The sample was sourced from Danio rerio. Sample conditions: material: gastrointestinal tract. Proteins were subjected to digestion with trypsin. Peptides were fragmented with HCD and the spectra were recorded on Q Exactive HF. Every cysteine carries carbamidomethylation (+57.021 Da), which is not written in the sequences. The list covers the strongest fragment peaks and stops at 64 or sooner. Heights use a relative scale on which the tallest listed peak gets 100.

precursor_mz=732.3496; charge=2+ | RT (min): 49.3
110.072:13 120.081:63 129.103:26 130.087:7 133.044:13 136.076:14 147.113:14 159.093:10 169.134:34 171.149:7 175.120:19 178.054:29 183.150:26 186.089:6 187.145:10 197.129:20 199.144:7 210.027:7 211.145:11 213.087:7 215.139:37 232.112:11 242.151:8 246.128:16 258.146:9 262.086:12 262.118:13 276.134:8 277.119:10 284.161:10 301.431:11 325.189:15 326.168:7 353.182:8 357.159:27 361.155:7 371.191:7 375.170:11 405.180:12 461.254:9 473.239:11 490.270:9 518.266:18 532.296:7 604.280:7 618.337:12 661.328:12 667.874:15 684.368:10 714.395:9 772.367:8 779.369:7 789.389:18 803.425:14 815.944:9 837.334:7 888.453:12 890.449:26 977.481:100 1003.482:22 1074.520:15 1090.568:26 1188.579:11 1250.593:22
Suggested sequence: AGFNADVQEAWQK [99%]
Formula: C65H94N18O21
Mass error: +0.4 ppm
Explained intensity: 25%
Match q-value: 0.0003
Identified fragments:
mz,ion
120.081,immonium F
129.103,y1-H2O
130.087,y1-NH3
147.113,y1
159.093,immonium W
258.146,y2-NH3
276.134,b3
461.254,y3
532.296,y4
661.328,y5
772.367,y6-NH3
789.389,y6
888.453,y7
1003.482,y8
1074.520,y9
1188.579,y10